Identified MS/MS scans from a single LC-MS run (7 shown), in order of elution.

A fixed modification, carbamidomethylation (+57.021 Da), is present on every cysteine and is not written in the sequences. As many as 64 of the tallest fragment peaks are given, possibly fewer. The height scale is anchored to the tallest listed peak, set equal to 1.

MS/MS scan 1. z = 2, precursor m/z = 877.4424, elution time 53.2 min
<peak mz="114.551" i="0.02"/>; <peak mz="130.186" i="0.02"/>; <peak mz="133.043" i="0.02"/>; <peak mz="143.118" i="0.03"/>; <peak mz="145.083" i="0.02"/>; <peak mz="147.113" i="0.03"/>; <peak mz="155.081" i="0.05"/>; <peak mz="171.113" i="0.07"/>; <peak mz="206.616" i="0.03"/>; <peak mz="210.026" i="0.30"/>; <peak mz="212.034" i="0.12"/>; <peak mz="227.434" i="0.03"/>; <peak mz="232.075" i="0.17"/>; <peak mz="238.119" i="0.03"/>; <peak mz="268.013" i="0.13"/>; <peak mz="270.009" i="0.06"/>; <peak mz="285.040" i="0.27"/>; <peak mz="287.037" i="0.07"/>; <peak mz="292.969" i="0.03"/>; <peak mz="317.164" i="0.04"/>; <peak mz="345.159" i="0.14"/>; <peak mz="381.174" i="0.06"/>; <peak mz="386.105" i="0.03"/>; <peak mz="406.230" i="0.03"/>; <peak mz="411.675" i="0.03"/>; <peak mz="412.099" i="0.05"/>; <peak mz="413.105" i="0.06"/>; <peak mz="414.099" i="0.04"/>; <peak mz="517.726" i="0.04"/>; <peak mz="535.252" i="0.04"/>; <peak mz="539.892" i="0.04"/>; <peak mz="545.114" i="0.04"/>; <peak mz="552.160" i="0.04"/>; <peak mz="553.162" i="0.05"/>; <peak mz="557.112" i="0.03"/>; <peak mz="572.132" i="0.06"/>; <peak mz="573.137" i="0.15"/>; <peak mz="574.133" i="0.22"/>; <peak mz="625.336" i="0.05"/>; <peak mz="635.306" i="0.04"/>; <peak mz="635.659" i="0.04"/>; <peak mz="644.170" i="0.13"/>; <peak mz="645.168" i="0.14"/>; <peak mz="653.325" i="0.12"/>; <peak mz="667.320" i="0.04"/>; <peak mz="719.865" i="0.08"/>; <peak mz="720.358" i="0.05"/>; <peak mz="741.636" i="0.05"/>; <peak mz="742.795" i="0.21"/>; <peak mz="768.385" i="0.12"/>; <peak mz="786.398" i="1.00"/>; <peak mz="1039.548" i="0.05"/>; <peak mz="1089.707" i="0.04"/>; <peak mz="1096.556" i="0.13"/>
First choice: AVGSPGTSGPGVPPADATSK isolated at M+1 (prob. 90%)
Interpreted peaks:
m/z 143.12: a2
m/z 147.11: y1
m/z 171.11: b2
m/z 406.23: y4
m/z 719.87: y16^2
m/z 768.39: y8-18
m/z 786.40: y8
m/z 1039.55: y11
m/z 1096.56: y12

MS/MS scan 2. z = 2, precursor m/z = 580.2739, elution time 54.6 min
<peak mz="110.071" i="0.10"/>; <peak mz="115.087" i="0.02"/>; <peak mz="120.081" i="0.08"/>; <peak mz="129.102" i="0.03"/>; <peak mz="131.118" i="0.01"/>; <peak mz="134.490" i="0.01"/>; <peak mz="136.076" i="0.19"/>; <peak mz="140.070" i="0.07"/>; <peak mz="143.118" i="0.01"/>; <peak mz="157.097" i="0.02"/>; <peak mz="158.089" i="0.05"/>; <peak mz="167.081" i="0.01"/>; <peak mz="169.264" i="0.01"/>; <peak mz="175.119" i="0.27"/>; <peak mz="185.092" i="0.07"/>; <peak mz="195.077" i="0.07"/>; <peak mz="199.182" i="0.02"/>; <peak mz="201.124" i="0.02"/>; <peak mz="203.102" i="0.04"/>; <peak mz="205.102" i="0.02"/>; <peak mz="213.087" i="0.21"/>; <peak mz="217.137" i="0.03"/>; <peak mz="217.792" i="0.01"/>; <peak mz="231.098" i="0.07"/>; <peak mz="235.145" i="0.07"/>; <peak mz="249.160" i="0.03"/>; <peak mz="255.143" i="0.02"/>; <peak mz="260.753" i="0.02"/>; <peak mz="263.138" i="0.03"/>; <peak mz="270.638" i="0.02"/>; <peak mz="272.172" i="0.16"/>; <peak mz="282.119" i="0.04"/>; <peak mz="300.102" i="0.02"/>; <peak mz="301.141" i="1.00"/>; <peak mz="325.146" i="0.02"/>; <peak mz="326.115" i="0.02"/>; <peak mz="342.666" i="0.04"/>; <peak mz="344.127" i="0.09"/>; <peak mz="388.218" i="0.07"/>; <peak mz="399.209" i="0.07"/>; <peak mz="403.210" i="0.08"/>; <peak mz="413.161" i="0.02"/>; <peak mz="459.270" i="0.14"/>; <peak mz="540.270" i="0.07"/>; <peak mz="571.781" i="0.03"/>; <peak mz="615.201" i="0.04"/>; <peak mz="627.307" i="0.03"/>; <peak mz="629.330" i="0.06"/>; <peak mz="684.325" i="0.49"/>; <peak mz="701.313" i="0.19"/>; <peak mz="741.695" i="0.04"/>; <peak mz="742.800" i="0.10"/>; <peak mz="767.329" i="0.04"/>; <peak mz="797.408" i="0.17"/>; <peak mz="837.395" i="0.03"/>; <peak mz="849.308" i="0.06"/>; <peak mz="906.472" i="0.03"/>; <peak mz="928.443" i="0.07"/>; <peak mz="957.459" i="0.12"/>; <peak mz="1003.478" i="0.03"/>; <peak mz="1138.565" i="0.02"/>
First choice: ETMLGSHMPR isolated at M+1 (prob. 99%)
Interpreted peaks:
m/z 110.07: immonium H
m/z 175.12: y1
m/z 203.10: a2
m/z 213.09: b2-18
m/z 231.10: b2
m/z 255.14: y2-17
m/z 272.17: y2
m/z 282.12: int(GSH)
m/z 342.67: y6^2
m/z 344.13: b3-18
m/z 399.21: y7^2
m/z 403.21: y3
m/z 413.16: int(GSHM)
m/z 540.27: y4
m/z 627.31: y5
m/z 684.33: y6
m/z 797.41: y7
m/z 928.44: y8

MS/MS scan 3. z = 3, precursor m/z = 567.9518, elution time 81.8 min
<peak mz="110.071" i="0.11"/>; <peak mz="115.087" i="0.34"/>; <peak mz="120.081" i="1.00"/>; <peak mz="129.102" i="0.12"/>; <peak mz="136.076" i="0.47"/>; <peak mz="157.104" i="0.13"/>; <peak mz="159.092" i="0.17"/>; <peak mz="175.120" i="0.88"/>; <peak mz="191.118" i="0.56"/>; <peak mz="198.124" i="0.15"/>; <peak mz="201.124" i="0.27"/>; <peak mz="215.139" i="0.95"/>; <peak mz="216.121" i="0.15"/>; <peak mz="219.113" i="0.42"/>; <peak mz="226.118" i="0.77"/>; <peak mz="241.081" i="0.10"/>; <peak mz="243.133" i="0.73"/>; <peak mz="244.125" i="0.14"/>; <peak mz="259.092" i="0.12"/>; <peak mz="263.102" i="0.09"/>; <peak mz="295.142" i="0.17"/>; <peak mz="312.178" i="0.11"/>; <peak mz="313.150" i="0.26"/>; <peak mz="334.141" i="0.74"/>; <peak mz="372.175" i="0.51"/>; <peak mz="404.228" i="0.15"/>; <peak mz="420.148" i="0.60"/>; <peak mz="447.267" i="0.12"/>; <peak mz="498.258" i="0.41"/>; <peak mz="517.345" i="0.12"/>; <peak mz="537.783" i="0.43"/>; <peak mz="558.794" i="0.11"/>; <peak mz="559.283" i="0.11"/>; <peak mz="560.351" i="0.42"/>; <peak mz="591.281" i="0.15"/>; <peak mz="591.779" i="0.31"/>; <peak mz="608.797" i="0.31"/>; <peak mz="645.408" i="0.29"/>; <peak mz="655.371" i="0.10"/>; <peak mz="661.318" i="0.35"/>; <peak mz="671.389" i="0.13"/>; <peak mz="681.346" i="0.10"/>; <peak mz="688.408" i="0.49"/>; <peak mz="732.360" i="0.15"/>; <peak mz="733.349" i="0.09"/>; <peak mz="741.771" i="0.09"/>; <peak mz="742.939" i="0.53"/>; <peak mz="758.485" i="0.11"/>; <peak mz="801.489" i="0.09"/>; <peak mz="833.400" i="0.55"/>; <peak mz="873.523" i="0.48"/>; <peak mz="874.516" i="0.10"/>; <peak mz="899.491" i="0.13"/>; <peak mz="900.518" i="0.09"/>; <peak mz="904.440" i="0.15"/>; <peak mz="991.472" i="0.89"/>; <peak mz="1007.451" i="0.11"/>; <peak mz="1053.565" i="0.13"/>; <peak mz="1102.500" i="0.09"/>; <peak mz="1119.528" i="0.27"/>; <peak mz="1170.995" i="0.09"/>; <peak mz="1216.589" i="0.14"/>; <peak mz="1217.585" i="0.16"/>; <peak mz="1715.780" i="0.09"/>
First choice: IEEIPQSATAYWHR isolated at M+1 (prob. 99%)
Interpreted peaks:
m/z 110.07: immonium H
m/z 136.08: immonium Y
m/z 159.09: immonium W
m/z 175.12: y1
m/z 215.14: a2
m/z 243.13: b2
m/z 295.14: int(PQS-18)
m/z 312.18: y2
m/z 313.15: int(PQS)
m/z 372.18: b3
m/z 498.26: y3
m/z 608.80: y10^2
m/z 661.32: y4
m/z 732.36: y5
m/z 833.40: y6
m/z 904.44: y7
m/z 991.47: y8
m/z 1102.50: y9-17
m/z 1119.53: y9
m/z 1216.59: y10
m/z 1217.59: y10+i

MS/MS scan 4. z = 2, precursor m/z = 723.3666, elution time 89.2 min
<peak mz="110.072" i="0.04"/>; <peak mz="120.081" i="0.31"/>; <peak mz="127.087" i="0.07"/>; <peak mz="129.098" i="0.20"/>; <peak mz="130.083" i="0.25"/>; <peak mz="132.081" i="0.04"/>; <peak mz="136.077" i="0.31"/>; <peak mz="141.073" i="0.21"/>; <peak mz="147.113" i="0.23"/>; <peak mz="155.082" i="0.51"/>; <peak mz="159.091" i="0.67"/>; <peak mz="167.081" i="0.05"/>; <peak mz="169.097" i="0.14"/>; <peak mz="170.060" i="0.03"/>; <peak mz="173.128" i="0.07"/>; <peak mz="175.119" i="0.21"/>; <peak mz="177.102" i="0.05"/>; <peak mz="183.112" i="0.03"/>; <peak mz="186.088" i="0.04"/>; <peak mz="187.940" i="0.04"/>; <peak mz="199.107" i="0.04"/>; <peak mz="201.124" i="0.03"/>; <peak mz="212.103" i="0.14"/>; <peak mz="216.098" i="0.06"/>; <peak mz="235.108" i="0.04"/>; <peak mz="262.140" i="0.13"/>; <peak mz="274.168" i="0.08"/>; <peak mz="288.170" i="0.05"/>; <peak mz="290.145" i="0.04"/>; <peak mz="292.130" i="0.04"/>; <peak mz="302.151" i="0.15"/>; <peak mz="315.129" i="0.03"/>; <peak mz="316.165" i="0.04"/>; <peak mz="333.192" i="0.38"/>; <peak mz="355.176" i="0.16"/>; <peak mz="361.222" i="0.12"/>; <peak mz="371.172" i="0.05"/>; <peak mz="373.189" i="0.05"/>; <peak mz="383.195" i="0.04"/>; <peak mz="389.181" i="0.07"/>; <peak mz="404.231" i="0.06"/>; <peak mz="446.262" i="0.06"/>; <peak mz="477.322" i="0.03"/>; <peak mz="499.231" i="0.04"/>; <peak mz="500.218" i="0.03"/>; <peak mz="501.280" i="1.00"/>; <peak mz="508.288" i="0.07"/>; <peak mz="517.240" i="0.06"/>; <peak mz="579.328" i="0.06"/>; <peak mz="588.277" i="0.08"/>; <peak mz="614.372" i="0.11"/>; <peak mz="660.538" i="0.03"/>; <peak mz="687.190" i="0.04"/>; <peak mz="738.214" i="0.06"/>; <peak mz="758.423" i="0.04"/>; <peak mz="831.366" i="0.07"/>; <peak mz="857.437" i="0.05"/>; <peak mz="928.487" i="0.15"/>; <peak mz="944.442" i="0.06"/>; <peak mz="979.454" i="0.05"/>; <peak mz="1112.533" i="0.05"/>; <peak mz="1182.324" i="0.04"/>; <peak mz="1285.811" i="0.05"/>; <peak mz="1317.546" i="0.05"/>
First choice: PGFSQANELPAWK isolated at M+1 (prob. 99%)
Interpreted peaks:
m/z 120.08: immonium F
m/z 127.09: a2
m/z 147.11: y1
m/z 155.08: b2
m/z 159.09: immonium W
m/z 169.10: int(PA)
m/z 186.09: int(AN)
m/z 216.10: int(SQ)
m/z 235.11: int(FS)
m/z 292.13: int(GFS)
m/z 302.15: b3
m/z 315.13: int(ANE)
m/z 316.17: y2-17
m/z 333.19: y2
m/z 355.18: int(PAW)
m/z 371.17: b4-18
m/z 389.18: b4
m/z 404.23: y3
m/z 499.23: b5-18
m/z 500.22: b5-17
m/z 501.28: y4
m/z 517.24: b5
m/z 588.28: b6
m/z 614.37: y5
m/z 831.37: b8
m/z 857.44: y7
m/z 928.49: y8
m/z 944.44: b9
m/z 1112.53: b11

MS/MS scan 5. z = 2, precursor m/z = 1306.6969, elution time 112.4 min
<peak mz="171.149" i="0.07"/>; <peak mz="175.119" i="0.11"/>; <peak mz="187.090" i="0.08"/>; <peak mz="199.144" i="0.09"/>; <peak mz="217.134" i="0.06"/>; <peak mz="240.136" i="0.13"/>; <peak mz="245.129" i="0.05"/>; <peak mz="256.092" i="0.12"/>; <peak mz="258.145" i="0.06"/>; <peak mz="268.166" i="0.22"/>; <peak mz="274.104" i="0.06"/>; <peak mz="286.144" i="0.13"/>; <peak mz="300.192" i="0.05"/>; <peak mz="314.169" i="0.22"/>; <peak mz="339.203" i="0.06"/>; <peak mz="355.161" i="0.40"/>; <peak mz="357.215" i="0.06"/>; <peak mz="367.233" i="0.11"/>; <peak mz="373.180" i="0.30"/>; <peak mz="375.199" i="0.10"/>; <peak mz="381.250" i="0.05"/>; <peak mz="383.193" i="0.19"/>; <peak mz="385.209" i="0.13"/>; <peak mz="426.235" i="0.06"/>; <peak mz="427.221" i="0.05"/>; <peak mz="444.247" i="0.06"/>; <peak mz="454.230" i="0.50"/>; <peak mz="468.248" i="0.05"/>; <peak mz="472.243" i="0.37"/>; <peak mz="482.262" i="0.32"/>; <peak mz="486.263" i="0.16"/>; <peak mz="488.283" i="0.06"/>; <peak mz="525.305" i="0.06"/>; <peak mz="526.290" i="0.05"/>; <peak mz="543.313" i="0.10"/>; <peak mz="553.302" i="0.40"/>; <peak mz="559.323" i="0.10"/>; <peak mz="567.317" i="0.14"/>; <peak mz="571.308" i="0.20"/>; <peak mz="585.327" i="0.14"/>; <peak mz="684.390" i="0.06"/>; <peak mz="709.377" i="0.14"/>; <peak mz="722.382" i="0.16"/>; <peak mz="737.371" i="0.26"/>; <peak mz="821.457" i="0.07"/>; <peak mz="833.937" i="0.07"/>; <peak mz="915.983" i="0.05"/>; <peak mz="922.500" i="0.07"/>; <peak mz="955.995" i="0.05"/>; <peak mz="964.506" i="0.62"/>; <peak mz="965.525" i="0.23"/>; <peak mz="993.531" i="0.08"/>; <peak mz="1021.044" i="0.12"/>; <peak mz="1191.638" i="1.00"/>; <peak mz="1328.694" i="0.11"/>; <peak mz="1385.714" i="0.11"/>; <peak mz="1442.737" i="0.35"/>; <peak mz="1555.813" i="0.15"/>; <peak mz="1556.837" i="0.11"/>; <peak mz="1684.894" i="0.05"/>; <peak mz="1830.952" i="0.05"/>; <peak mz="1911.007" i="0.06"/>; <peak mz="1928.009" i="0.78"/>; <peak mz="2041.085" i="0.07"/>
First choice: VVDASVIPFQLGGHPTATVYALAER isolated at M+1 (prob. 99%)
Interpreted peaks:
m/z 171.15: a2
m/z 175.12: y1
m/z 199.14: b2
m/z 217.13: int(PF-28)
m/z 240.14: int(ASV-18)
m/z 245.13: int(PF)
m/z 256.09: int(DAS-18)
m/z 258.15: int(ASV)
m/z 274.10: int(DAS)
m/z 300.19: int(SVI)
m/z 314.17: b3
m/z 357.22: a4
m/z 375.20: y3
m/z 385.21: b4
m/z 444.25: a5
m/z 454.23: b5-18
m/z 472.24: b5
m/z 488.28: y4
m/z 543.31: a6
m/z 553.30: b6-18
m/z 559.32: y5
m/z 571.31: b6
m/z 684.39: b7
m/z 722.38: y6
m/z 821.46: y7
m/z 833.94: y16-17^2
m/z 915.98: y17^2
m/z 922.50: y8
m/z 956.00: y18-17^2
m/z 964.51: y18^2
m/z 993.53: y9
m/z 1021.04: y19^2
m/z 1191.64: y11
m/z 1328.69: y12
m/z 1385.71: y13
m/z 1442.74: y14
m/z 1555.81: y15
m/z 1830.95: y17
m/z 1928.01: y18
m/z 2041.09: y19

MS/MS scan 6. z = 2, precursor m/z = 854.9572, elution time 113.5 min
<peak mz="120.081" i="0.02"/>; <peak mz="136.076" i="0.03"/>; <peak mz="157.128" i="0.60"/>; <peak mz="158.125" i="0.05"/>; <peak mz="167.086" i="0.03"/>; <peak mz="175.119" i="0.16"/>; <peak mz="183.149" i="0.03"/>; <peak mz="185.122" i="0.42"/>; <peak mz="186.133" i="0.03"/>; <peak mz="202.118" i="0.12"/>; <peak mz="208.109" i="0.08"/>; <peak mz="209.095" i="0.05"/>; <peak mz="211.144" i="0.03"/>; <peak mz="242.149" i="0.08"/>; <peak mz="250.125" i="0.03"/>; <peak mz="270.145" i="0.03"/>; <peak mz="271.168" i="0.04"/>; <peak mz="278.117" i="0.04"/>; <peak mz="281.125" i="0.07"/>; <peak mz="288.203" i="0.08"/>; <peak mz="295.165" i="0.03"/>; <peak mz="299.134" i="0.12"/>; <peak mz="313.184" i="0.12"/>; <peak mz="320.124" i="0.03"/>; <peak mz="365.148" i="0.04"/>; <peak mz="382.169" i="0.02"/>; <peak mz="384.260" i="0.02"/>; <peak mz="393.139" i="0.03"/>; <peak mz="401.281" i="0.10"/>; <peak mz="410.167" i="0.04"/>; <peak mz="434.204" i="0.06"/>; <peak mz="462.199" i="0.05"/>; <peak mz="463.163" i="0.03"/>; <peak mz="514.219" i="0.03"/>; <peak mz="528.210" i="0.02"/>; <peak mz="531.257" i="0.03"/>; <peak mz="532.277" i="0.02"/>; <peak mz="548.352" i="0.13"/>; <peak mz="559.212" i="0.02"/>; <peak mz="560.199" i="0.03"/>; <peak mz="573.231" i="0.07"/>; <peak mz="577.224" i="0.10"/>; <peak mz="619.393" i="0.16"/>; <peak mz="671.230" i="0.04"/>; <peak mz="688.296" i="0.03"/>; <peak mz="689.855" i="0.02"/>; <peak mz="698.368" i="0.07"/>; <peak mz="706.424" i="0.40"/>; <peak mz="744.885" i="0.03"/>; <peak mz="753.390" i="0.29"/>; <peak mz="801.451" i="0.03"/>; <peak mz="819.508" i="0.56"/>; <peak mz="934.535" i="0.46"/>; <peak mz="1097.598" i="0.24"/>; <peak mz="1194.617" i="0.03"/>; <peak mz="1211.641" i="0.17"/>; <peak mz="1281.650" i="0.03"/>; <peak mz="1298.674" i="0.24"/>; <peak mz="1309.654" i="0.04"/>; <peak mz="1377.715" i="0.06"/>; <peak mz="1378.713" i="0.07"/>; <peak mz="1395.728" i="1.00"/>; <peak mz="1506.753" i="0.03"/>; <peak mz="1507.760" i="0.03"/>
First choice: ALQPSNYDLSAFLLR isolated at M+1 (prob. 99%)
Interpreted peaks:
m/z 120.08: immonium F
m/z 136.08: immonium Y
m/z 175.12: y1
m/z 242.15: int(LQ)
m/z 281.13: int(PSN-18)
m/z 288.20: y2
m/z 299.13: int(PSN)
m/z 313.18: b3
m/z 365.15: int(SNY)
m/z 384.26: y3-17
m/z 393.14: int(NYD)
m/z 462.20: int(PSNY)
m/z 548.35: y4
m/z 577.22: int(PSNYD)
m/z 619.39: y5
m/z 689.86: y12-17^2
m/z 698.37: y12^2
m/z 706.42: y6
m/z 753.39: y13-18^2
m/z 819.51: y7
m/z 934.54: y8
m/z 1097.60: y9
m/z 1194.62: y10-17
m/z 1211.64: y10
m/z 1281.65: y11-17
m/z 1298.67: y11
m/z 1377.72: y12-18
m/z 1378.71: y12-18+i
m/z 1395.73: y12
m/z 1506.75: y13-17
m/z 1507.76: y13-17+i

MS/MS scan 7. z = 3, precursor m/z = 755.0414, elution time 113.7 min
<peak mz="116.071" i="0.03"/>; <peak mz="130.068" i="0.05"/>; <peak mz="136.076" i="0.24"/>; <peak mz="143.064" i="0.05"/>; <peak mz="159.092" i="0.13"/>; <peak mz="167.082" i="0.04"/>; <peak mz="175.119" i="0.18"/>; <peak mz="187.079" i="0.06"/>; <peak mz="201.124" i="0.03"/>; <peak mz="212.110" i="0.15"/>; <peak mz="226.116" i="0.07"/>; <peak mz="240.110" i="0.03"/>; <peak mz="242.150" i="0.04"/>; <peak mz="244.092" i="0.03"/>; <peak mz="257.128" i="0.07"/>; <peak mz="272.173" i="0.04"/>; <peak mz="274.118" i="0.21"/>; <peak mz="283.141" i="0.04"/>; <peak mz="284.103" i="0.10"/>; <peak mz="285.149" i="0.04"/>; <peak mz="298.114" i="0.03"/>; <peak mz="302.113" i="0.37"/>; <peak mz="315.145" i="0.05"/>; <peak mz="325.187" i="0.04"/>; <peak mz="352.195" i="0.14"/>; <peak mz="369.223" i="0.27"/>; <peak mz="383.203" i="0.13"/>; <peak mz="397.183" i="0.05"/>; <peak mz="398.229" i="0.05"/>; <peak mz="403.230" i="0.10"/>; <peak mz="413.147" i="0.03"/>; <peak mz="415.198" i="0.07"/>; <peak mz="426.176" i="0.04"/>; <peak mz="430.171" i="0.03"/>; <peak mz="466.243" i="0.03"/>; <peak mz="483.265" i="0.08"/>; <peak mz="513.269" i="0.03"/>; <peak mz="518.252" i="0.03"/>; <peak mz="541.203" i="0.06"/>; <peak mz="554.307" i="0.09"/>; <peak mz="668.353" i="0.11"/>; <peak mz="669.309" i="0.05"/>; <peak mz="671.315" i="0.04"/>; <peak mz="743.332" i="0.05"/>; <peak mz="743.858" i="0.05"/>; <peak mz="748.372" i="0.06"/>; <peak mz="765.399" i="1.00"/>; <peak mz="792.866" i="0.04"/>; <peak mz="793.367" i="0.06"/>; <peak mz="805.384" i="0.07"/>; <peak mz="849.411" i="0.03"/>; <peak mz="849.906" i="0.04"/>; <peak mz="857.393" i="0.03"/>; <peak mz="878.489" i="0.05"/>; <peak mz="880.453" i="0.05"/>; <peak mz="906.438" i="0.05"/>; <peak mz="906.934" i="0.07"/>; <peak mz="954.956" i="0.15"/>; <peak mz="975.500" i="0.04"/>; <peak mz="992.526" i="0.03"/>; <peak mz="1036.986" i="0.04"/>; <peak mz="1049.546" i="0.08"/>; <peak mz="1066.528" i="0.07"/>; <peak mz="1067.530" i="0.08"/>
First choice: DWIQQWQDLGNLPNANPPR isolated at M+1 (prob. 99%)
Interpreted peaks:
m/z 159.09: immonium W
m/z 175.12: y1
m/z 242.15: int(IQ)
m/z 244.09: int(QD)
m/z 272.17: y2
m/z 274.12: a2
m/z 283.14: int(PNA)
m/z 284.10: b2-18
m/z 302.11: b2
m/z 315.15: int(QW)
m/z 325.19: int(NLP)
m/z 352.20: y3-17
m/z 369.22: y3
m/z 383.20: y7^2
m/z 397.18: b3-18
m/z 415.20: b3
m/z 430.17: int(WQD)
m/z 466.24: y4-17
m/z 483.27: y4
m/z 554.31: y5
m/z 668.35: y6
m/z 671.32: b5
m/z 748.37: y7-17
m/z 765.40: y7
m/z 857.39: b6
m/z 878.49: y8
m/z 975.50: y9-17
m/z 992.53: y9
m/z 1049.55: y10

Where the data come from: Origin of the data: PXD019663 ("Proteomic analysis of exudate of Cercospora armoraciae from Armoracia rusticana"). Derived from Cercospora armoraciae. Exudate collected after 20 days on PDA; cold acetone precipitation, urea/SDS solubilisation, DTT/iodoacetamide, filter-aided trypsin digestion; nano-LC C18 120 min gradient on Q Exactive, data-dependent HCD MS/MS, label-free. Conditions of this sample: material: hyphal exudate droplets; medium: potato dextrose agar; time: 20 days growth. Protease for the digest: trypsin. Data acquired on Orbitrap Fusion Lumos.